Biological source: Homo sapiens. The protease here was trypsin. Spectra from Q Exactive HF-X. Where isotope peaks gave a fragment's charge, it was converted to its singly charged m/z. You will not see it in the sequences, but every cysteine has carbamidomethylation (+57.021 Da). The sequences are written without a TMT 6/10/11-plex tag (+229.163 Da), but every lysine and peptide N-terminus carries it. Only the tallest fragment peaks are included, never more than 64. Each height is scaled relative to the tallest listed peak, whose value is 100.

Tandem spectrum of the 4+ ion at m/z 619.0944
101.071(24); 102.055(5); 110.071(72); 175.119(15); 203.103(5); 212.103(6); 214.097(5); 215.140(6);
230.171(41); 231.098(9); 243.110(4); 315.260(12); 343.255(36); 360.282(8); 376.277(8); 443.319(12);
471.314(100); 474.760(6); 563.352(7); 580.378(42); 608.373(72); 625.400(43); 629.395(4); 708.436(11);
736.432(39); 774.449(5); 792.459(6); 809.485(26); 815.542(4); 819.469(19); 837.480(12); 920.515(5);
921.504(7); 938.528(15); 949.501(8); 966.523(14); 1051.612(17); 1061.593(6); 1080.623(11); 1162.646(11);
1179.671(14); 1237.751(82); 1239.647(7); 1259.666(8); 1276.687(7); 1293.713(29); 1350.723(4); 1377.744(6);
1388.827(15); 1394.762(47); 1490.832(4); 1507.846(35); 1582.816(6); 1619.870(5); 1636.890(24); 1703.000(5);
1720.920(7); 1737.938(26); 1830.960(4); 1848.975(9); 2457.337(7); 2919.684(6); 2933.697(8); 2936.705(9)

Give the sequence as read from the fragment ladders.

Precursor m/z = 619.0944, charge = 4+, neutral mass = 2472.348 Da.

Series: y; read from: C-terminus; start: water plus a proton (19.018):
y1 175.119: +156.101 = R
y 809.485: +634.366 = a stretch of undetermined residues
y 938.528: +129.043 = E
y 1051.612: +113.084 = L/I
y 1179.671: +128.059 = Q
y 1293.713: +114.042 = N
y 1394.762: +101.049 = T
y 1507.846: +113.084 = L/I
y 1636.890: +129.044 = E
y 1737.938: +101.048 = T
Last y -> MH+ (whole peptide): 735.42 = a stretch of undetermined residues

b series, read from the N-terminus, beginning at a proton (1.007):
b1 343.255: +342.248 = L/I with the terminal +229.16
b2 471.314: +128.059 = Q
b3 608.373: +137.059 = H
b4 736.432: +128.059 = Q
b5 837.480: +101.048 = T
b6 966.523: +129.043 = E

These singly charged ions give only part of the sequence: LQHQTELTNQLE[gap 634.366]R. L = Leu or Ile.

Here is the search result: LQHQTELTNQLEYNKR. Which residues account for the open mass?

634.366 Da is YNK(tmt), whose residues add up to 634.364.
Its calculated mass is 2472.349 Da, and the precursor gives 2472.348.

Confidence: very strong
Peak annotations: 101.07 = imm Q, 102.06 = imm E, 110.07 = imm H, 175.12 = y1, 203.10 = TE-CO internal, 215.14 = LT internal, 230.17 = whole tag, 231.10 = TE internal, 243.11 = NQ internal, 315.26 = a1, 343.26 = b1, 443.32 = a2, 471.31 = b2, 474.76 = b6-H2O^2, 580.38 = a3, 608.37 = b3, 629.40 = y3-NH3, 708.44 = a4, 736.43 = b4, 792.46 = y4-NH3, 809.49 = y4, 819.47 = b5-H2O, 837.48 = b5, 920.52 = y5-H2O, 921.50 = y5-NH3, 938.53 = y5, 949.50 = b6-NH3, 966.52 = b6, 1051.61 = y6, 1061.59 = b7-H2O, 1162.65 = b8-H2O, 1179.67 = y7, 1276.69 = b9-H2O, 1293.71 = y8, 1377.74 = y9-NH3, 1394.76 = y9, 1490.83 = y10-NH3, 1507.85 = y10, 1619.87 = y11-NH3, 1636.89 = y11, 1720.92 = y12-NH3, 1737.94 = y12, 1848.98 = y13-NH3